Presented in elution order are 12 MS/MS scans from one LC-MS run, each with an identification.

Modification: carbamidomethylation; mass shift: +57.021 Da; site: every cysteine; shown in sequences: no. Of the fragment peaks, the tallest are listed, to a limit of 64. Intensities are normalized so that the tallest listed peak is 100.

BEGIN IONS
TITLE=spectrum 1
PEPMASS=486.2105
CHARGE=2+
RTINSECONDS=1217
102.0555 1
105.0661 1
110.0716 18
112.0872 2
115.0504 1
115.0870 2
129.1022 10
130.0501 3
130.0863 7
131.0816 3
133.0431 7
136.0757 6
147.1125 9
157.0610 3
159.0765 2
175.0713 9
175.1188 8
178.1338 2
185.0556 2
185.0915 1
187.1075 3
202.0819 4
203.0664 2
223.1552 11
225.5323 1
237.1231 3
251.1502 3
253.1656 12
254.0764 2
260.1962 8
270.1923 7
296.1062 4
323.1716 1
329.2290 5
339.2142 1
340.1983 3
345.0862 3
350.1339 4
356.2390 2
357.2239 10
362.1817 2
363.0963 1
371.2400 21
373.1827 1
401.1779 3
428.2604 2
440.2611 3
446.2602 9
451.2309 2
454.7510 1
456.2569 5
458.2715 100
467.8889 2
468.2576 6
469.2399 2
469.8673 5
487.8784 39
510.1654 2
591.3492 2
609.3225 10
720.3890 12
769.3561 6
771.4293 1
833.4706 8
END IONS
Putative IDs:
1. DSCYGELK, probability 98%
Precursor mass error: -0.2 ppm
Intensity explained: 20%
Assignments: {"immonium E": 102.0555, "y1-H2O": 129.1022, "y1-NH3": 130.0863, "immonium C(cam)": 133.0431, "immonium Y": 136.0757, "y1": 147.1125, "a2": 175.0713, "b2-H2O": 185.0556, "b2": 203.0664, "y2": 260.1962, "b3-H2O": 345.0862, "b3": 363.0963, "y4": 446.2602, "y5": 609.3225, "y6": 769.3561}

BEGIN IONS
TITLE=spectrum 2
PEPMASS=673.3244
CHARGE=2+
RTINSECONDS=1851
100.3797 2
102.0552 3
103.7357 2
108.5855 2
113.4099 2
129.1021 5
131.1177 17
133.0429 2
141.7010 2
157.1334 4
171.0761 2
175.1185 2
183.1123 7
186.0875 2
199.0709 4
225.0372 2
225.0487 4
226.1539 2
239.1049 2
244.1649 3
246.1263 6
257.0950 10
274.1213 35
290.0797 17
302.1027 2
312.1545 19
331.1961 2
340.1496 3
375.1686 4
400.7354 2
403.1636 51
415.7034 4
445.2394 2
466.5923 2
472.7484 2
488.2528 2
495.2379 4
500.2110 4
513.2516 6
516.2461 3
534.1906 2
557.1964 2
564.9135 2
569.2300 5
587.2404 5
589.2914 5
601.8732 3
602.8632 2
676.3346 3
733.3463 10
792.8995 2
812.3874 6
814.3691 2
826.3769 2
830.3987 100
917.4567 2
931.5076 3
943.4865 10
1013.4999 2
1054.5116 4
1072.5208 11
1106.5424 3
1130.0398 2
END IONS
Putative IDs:
1. LCELPGSGSNSPK, probability 99%
Precursor mass error: -0.1 ppm
Intensity explained: 67%
Assignments: {"immonium E": 102.0552, "y1-H2O": 129.1021, "immonium C(cam)": 133.0429, "y2-H2O": 226.1539, "y2": 244.1649, "a2": 246.1263, "b2": 274.1213, "int. CE": 290.0797, "y3": 331.1961, "a3": 375.1686, "b3": 403.1636, "y9++": 415.7034, "y4": 445.2394, "a4": 488.2528, "int. PGSGSN": 500.2110, "b4": 516.2461, "y6": 589.2914, "y8": 733.3463, "y9-H2O": 812.3874, "b8": 814.3691, "y9": 830.3987, "y10": 943.4865, "y11-H2O": 1054.5116, "y11": 1072.5208}

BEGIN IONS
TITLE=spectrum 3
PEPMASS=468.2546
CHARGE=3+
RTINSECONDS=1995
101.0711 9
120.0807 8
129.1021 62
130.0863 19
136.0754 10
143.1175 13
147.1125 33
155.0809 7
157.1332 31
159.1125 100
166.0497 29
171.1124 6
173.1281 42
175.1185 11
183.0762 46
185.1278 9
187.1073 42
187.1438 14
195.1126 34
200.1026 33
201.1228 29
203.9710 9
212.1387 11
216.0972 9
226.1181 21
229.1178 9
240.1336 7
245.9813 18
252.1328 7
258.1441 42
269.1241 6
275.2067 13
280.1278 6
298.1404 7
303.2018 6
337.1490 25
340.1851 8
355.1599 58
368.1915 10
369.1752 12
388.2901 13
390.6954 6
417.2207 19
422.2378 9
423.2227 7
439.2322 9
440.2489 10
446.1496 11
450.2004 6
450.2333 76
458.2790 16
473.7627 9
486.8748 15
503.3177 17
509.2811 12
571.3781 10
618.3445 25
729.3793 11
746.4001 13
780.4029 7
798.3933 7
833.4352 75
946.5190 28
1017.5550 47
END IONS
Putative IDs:
1. AQSVALSQDDLKK, probability 99%
Precursor mass error: -3.1 ppm
Intensity explained: 44%
Assignments: {"immonium Q": 101.0711, "y1-H2O": 129.1021, "y1-NH3": 130.0863, "y1": 147.1125, "b2-NH3": 183.0762, "b2": 200.1026, "int. SVA-H2O": 240.1336, "int. SVA": 258.1441, "b3-H2O": 269.1241, "y2": 275.2067, "b4-H2O": 368.1915, "b4-NH3": 369.1752, "y3": 388.2901, "y7++": 417.2207, "b5-H2O": 439.2322, "int. SQDD": 446.1496, "y8++": 473.7627, "y4": 503.3177, "y9++": 509.2811, "y5": 618.3445, "y6-NH3": 729.3793, "y6": 746.4001, "y7": 833.4352, "y8": 946.5190, "y9": 1017.5550}

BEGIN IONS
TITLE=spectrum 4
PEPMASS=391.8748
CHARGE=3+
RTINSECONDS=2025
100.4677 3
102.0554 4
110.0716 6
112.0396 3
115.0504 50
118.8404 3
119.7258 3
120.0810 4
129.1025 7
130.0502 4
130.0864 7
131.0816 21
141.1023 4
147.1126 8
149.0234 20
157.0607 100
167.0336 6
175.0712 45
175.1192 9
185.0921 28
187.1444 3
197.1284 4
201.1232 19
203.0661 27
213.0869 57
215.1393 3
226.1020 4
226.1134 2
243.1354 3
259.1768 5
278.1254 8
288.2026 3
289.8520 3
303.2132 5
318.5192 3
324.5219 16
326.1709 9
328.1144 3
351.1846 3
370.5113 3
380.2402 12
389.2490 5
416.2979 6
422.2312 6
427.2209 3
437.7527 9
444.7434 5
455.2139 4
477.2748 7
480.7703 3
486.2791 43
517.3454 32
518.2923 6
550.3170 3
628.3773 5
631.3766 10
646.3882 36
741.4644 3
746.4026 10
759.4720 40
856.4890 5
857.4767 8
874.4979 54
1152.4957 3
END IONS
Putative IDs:
1. SDPDLETLRK, probability 99%
Precursor mass error: -1.0 ppm
Intensity explained: 60%
Assignments: {"immonium E": 102.0554, "y1-H2O": 129.1025, "y1-NH3": 130.0864, "y1": 147.1126, "a2": 175.0712, "int. DP-CO": 185.0921, "int. TL-CO": 187.1444, "int. TL-H2O": 197.1284, "b2": 203.0661, "int. DP": 213.0869, "int. TL": 215.1393, "int. LE": 243.1354, "y4++": 259.1768, "y2": 303.2132, "y8+++": 324.5219, "int. PDL": 326.1709, "int. DPD": 328.1144, "y6++": 380.2402, "y3": 416.2979, "y7++": 437.7527, "int. PDLE": 455.2139, "y8-H2O++": 477.2748, "y8++": 486.2791, "y4": 517.3454, "y5-H2O": 628.3773, "y5": 646.3882, "y6-H2O": 741.4644, "y6": 759.4720, "y7-H2O": 856.4890, "y7-NH3": 857.4767, "y7": 874.4979}

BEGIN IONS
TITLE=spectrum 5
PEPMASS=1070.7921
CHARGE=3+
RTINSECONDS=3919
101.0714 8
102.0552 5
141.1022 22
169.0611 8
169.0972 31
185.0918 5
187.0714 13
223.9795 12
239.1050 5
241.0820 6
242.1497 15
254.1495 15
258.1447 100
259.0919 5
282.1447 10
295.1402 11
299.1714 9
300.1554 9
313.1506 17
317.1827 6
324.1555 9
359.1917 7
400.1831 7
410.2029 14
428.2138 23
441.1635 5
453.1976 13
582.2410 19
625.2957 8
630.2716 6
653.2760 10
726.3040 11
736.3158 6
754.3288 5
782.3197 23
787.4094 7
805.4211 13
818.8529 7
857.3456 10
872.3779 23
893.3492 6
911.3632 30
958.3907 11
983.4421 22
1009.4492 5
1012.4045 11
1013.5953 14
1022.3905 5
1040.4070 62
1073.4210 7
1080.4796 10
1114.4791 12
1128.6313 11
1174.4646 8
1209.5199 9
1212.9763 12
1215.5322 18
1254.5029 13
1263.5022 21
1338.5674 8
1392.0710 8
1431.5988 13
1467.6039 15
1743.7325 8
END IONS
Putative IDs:
1. EGLQPPEEEAEEEPSQSETMTQEHETPAA, probability 99%
Precursor mass error: +2.4 ppm
Intensity explained: 62%
Assignments: {"immonium Q": 101.0714, "a1": 102.0552, "int. PA-CO": 141.1022, "b2-H2O": 169.0611, "int. PA": 169.0972, "int. PS": 185.0918, "b2": 187.0714, "int. EE-H2O": 241.0820, "int. LQ": 242.1497, "y3": 258.1447, "int. EE": 259.0919, "b3-H2O": 282.1447, "int. GLQ": 299.1714, "b3": 300.1554, "y6++": 313.1506, "int. PPE": 324.1555, "y4": 359.1917, "int. PSQS": 400.1831, "b4-H2O": 410.2029, "b4": 428.2138, "int. PPEE": 453.1976, "int. PPEEE": 582.2410, "y6": 625.2957, "int. PSQSET": 630.2716, "int. PPEEEA": 653.2760, "y7-H2O": 736.3158, "y7": 754.3288, "y16++": 872.3779, "y9": 983.4421, "b9": 1009.4492, "b10": 1080.4796, "y10": 1114.4791, "b11": 1209.5199, "y11": 1215.5322, "b12": 1338.5674, "y25++": 1392.0710, "y13": 1431.5988, "b13": 1467.6039, "y16": 1743.7325}

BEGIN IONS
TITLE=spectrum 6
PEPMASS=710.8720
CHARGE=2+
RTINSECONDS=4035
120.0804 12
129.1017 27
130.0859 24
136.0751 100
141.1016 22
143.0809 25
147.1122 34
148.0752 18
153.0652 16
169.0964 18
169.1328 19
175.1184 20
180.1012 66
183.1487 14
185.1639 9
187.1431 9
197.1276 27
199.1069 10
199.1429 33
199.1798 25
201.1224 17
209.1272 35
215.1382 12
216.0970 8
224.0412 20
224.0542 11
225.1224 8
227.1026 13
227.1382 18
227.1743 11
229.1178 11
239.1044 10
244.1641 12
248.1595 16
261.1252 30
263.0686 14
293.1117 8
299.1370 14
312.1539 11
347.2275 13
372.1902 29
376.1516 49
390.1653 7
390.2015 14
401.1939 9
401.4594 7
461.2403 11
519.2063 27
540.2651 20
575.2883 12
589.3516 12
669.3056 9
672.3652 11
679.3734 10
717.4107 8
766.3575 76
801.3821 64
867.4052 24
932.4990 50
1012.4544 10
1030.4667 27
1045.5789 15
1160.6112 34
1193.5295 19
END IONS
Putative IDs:
1. LM(ox)DISQQLETVK, probability 99%
Precursor mass error: +1.1 ppm
Intensity explained: 24%
Assignments: {"y1-H2O": 129.1017, "y1-NH3": 130.0859, "y1": 147.1122, "b2-CH4SO": 197.1276, "b2": 261.1252, "b3-CH4SO": 312.1539, "y3": 347.2275, "b3": 376.1516, "y5": 589.3516, "y6": 717.4107, "y8": 932.4990, "y9": 1045.5789, "y10": 1160.6112}

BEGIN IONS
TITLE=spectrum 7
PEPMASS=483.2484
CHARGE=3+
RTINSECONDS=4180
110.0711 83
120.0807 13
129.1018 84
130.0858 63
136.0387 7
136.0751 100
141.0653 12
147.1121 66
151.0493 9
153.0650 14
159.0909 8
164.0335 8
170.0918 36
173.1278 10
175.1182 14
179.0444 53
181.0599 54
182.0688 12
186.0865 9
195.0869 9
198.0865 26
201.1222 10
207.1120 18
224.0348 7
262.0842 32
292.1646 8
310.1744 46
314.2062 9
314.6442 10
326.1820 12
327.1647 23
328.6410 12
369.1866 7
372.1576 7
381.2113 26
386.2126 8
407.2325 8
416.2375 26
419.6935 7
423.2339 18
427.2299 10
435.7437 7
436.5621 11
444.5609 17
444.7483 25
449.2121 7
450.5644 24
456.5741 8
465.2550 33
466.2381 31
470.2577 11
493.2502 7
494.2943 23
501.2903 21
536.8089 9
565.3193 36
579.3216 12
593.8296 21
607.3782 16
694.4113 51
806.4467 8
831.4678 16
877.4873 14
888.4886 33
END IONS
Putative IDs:
1. NM(ox)GGALGHSLLAYK, probability 99%
Precursor mass error: -3.8 ppm
Intensity explained: 61%
Assignments: {"immonium H": 110.0711, "y1-H2O": 129.1018, "y1-NH3": 130.0858, "immonium Y": 136.0751, "y1": 147.1121, "int. SL-CO": 173.1278, "int. GGA": 186.0865, "int. GH": 195.0869, "b2-CH4SO": 198.0865, "int. SL": 201.1222, "b2": 262.0842, "y2-H2O": 292.1646, "y2": 310.1744, "int. SLL": 314.2062, "y3": 381.2113, "y7-H2O++": 407.2325, "y7++": 416.2375, "y8-H2O++": 435.7437, "y8++": 444.7483, "y4": 494.2943, "y9++": 501.2903, "y10++": 536.8089, "y11++": 565.3193, "y12++": 593.8296, "y5": 607.3782, "y6": 694.4113, "y7": 831.4678, "y8": 888.4886}

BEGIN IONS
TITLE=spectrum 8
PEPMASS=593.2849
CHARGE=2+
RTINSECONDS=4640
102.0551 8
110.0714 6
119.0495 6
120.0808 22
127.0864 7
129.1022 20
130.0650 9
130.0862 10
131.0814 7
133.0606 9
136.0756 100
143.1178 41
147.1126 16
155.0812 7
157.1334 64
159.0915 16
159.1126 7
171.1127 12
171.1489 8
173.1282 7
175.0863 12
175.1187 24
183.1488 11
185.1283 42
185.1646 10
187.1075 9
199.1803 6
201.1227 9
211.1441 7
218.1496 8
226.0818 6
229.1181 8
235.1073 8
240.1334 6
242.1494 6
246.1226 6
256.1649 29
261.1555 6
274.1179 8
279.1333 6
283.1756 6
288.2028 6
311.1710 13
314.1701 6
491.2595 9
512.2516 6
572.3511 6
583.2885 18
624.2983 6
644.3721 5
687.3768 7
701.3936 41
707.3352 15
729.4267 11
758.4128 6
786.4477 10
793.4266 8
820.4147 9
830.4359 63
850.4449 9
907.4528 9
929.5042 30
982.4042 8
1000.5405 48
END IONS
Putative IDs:
1. DGYGPIAAM(ox)FK, probability 99%
Precursor mass error: +1.4 ppm
Intensity explained: 24%
Assignments: {"immonium F": 120.0808, "y1-H2O": 129.1022, "y1-NH3": 130.0862, "immonium Y": 136.0756, "y1": 147.1126, "y4": 512.2516, "y5": 583.2885, "y7-CH4SO": 729.4267, "y8-CH4SO": 786.4477, "y7": 793.4266, "y8": 850.4449}

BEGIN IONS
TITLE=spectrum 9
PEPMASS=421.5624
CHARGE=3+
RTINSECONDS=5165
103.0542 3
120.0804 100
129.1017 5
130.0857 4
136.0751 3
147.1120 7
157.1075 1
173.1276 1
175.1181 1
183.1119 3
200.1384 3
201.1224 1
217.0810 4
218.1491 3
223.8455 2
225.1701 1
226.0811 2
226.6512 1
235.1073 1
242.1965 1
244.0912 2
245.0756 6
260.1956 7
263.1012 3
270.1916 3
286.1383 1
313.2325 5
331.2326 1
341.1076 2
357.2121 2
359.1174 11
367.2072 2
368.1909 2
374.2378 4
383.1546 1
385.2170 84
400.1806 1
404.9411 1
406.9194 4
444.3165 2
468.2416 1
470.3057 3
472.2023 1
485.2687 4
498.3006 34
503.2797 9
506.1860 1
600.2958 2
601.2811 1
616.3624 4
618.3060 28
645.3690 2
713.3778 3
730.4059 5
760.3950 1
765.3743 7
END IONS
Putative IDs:
1. RIDIFDENLK, probability 99%
Precursor mass error: -1.0 ppm
Intensity explained: 86%
Assignments: {"immonium F": 120.0804, "y1-H2O": 129.1017, "y1-NH3": 130.0857, "y1": 147.1120, "int. DE-CO": 217.0810, "int. EN-H2O": 226.0811, "int. FD-CO": 235.1073, "a2": 242.1965, "int. EN": 244.0912, "int. DE": 245.0756, "y2": 260.1956, "int. FD": 263.1012, "b2": 270.1916, "int. DEN-H2O": 341.1076, "y3-NH3": 357.2121, "int. DEN": 359.1174, "b3-H2O": 367.2072, "b3-NH3": 368.1909, "y3": 374.2378, "b3": 385.2170, "a4": 470.3057, "int. DENL": 472.2023, "y4-H2O": 485.2687, "b4": 498.3006, "y4": 503.2797, "int. FDEN": 506.1860, "y5-H2O": 600.2958, "y5-NH3": 601.2811, "y5": 618.3060, "b5": 645.3690, "b6": 760.3950, "y6": 765.3743}

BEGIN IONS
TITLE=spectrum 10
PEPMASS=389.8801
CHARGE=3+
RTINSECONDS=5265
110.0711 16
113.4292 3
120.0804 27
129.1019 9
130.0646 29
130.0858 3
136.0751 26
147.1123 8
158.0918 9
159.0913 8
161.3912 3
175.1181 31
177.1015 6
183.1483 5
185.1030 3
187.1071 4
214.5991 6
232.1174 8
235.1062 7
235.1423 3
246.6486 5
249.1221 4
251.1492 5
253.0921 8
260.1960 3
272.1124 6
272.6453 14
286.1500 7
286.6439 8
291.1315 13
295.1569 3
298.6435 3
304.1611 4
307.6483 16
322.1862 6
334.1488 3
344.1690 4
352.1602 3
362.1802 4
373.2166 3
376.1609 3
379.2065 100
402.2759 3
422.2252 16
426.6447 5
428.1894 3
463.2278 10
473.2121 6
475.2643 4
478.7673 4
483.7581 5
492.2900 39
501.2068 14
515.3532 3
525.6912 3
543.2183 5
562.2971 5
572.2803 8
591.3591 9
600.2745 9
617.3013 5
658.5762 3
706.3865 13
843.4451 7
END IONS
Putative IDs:
1. NPIHDVLGFR, probability 99%
Precursor mass error: -1.0 ppm
Intensity explained: 52%
Assignments: {"immonium H": 110.0711, "immonium F": 120.0804, "y1-NH3": 158.0918, "y1": 175.1181, "y4++": 246.6486, "int. IH": 251.1492, "int. HD": 253.0921, "y2": 322.1862, "int. HDV": 352.1602, "y3-NH3": 362.1802, "y3": 379.2065, "y7++": 422.2252, "int. PIHD": 463.2278, "y4-NH3": 475.2643, "y8++": 478.7673, "y4": 492.2900, "int. PIHDV": 562.2971, "y5": 591.3591, "y6": 706.3865, "y7": 843.4451}

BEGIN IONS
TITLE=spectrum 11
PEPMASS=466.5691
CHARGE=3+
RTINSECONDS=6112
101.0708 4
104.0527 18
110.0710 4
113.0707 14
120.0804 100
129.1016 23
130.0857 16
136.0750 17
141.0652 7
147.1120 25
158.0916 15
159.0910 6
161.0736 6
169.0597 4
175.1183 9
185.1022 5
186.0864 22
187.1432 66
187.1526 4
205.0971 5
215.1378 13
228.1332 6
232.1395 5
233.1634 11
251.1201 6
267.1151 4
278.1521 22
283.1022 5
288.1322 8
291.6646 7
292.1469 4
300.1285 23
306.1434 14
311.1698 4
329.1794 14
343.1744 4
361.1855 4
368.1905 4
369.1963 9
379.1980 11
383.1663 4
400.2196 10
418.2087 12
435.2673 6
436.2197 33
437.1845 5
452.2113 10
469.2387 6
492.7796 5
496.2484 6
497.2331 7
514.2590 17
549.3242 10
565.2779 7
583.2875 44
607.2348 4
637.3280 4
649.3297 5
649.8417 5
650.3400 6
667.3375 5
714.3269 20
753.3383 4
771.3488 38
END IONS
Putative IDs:
1. TINANIGMFGTMK, probability 99%
Precursor mass error: +0.8 ppm
Intensity explained: 76%
Assignments: {"immonium M": 104.0527, "immonium F": 120.0804, "y1-H2O": 129.1016, "y1-NH3": 130.0857, "y1": 147.1120, "int. NA-CO": 158.0916, "int. NA": 186.0864, "a2": 187.1432, "int. FG": 205.0971, "b2": 215.1378, "int. IN": 228.1332, "y2": 278.1521, "int. FGT-H2O": 288.1322, "y5++": 292.1469, "int. NAN": 300.1285, "int. FGT": 306.1434, "b3-H2O": 311.1698, "b3": 329.1794, "y3-H2O": 361.1855, "y3": 379.1980, "b4": 400.2196, "y4-H2O": 418.2087, "y4": 436.2197, "int. MFGT": 437.1845, "b5-H2O": 496.2484, "b5-NH3": 497.2331, "b5": 514.2590, "y5-H2O": 565.2779, "y5": 583.2875, "b7-NH3": 667.3375, "y6": 714.3269, "y7-H2O": 753.3383, "y7": 771.3488}

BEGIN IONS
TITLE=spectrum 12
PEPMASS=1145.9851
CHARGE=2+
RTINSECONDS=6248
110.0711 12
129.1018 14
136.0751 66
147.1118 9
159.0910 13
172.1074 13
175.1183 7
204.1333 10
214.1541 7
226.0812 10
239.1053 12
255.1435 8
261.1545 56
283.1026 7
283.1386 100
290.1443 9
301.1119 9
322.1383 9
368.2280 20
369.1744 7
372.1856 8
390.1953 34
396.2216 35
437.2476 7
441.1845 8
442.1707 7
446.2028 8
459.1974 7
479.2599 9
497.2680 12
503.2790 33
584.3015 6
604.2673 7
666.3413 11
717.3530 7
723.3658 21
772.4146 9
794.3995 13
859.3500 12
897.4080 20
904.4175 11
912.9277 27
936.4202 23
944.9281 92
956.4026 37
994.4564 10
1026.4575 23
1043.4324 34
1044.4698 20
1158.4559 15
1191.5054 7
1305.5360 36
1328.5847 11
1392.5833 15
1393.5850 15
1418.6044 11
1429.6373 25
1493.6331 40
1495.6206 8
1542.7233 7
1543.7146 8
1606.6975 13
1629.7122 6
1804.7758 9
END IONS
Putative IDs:
1. ENGWPTSTIFDSPPQNDDDR, probability 90%
Precursor mass error: -9.5 ppm
Intensity explained: 19%
Assignments: {"immonium W": 159.0910, "y1": 175.1183, "b2-H2O": 226.0812, "b3-H2O": 283.1026, "y2": 290.1443, "b3": 301.1119, "y7": 859.3500, "y8": 956.4026, "y9": 1043.4324, "y10": 1158.4559, "y11": 1305.5360, "y12": 1418.6044, "y14": 1606.6975, "y16": 1804.7758}

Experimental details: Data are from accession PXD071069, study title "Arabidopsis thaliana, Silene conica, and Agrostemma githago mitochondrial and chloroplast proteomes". The sample: organism: Arabidopsis thaliana; strain: Col-0; material: purified chloroplasts from rosette leaves; time: about 9 weeks after sowing; medium: potting mix, short day (10 h light); extract: PreOmics iST lysis, S-trap tryptic digest. Proteolytic enzyme: trypsin. The fragmentation method was HCD, and the measurements were made on Q Exactive HF.